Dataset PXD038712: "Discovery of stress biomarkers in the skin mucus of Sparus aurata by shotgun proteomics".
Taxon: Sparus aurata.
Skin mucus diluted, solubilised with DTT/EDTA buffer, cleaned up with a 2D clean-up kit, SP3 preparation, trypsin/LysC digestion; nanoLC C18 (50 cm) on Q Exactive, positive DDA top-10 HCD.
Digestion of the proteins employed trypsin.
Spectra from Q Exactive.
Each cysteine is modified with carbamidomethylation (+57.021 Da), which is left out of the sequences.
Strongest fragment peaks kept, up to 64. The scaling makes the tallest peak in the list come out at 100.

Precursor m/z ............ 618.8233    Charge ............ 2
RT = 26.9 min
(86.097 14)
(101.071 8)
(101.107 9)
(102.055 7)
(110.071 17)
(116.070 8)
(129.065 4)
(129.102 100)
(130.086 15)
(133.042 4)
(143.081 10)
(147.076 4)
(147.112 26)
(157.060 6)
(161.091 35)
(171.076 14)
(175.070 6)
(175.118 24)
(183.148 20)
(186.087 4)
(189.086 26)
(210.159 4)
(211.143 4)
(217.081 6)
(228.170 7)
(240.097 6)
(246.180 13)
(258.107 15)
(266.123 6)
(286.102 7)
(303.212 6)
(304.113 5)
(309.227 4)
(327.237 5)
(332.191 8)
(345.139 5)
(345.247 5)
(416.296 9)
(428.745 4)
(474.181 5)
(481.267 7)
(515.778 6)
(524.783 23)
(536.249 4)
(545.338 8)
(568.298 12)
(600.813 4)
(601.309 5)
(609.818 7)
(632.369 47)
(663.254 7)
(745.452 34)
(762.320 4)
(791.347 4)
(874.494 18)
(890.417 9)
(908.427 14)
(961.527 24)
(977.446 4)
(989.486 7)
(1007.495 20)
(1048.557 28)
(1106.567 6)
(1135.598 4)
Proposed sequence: TSSSELSELKR, probability 99%
Chemical formula: C50H89N15O21; Calculated monoisotopic mass: 1235.6357 Da; Precursor error: -3.0 ppm; Backbone bonds with an ion: 10 of 10; Protein match: Keratin 99 (LOC115581206, A0A671TU92); Precursor neutral mass: 1235.632 Da; Residues the ladder does not order: none
Assigned peaks:
- 632.369: y5
- 161.091: a2
- 745.452: y6
- 1048.557: y9
- 189.086: b2
- 175.118: y1
- 961.527: y8
- 524.783: y9^2
- 874.494: y7
- 258.107: b3-H2O
- 171.076: b2-H2O
- 86.097: Imm-L/I
- 568.298: y10^2
- 101.107: Imm-K
- 416.296: y3
- 545.338: y4
- 286.102: int(SSE-H2O)
- 481.267: y8^2
- 102.055: Imm-E
- 609.818: parent-H2O^2
- 217.081: int(SE)
- 515.778: y9-H2O^2
- 157.060: int(SS-H2O)
- 175.070: int(SS)
- 303.212: y2
- 474.181: b5-H2O
- 304.113: int(SSE)
- 345.139: b4-H2O
- 428.745: y7-H2O^2
- 1135.598: y10
- 147.076: int(SS-CO)
Apparently also in the isolation window: KVVGCSCVVVK/2 at m/z 617.84, with y1 147.112, b2 228.170, y2 246.180, b3 327.237, y3 345.247, b7 791.347, b8 890.417, y8 908.427, b9 989.486, y9 1007.495, y10 1106.567